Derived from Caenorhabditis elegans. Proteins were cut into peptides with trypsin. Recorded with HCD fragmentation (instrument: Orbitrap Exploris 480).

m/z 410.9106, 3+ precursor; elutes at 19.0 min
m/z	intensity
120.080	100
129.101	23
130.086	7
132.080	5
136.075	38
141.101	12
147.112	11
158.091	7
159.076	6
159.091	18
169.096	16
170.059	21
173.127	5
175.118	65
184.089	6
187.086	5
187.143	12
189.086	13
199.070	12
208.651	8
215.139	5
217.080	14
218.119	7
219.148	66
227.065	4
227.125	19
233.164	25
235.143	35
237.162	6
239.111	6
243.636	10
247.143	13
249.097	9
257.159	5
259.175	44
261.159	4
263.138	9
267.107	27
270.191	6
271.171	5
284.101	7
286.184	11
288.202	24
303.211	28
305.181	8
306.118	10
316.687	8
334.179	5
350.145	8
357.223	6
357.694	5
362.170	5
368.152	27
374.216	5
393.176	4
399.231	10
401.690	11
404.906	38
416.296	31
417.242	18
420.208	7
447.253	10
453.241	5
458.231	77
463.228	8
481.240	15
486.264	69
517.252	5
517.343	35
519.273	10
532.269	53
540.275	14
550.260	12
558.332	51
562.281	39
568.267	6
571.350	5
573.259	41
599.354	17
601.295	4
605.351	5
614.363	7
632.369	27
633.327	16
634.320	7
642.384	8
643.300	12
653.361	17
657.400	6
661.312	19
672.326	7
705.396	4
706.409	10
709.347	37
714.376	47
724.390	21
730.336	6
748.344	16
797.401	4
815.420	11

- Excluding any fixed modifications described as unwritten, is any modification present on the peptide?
  Negative.

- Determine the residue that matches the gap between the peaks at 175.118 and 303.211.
  The spacing of 128.093 matches lysine (K), whose residue mass is 128.095.

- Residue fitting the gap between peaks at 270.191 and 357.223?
  The gap amounts to 87.032; the matching residue is serine (S) at residue mass 87.032.

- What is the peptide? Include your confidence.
  1. LRSELDTLKR	99%

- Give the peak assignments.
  {"158.09": "y1-17", "175.12": "y1", "208.65": "y3(2+)", "243.64": "b4(2+)", "259.18": "y4(2+)", "270.19": "b2", "286.18": "y2-17", "303.21": "y2", "316.69": "y5(2+)", "357.22": "b3", "357.69": "b6(2+)", "404.91": "parent-18(3+)", "416.30": "y3", "486.26": "b4", "517.34": "y4", "571.35": "a5", "599.35": "b5", "614.36": "y5-18", "632.37": "y5", "714.38": "b6", "815.42": "b7"}

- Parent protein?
  Lamin-1 (lmn-1, Q21443), residues 323 to 332.

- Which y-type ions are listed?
  y1, y2, y3, y4 and y5.

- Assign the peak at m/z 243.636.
  The peak at m/z 243.636 is b4(2+): the first 4 residues (LRSE), charge 2+.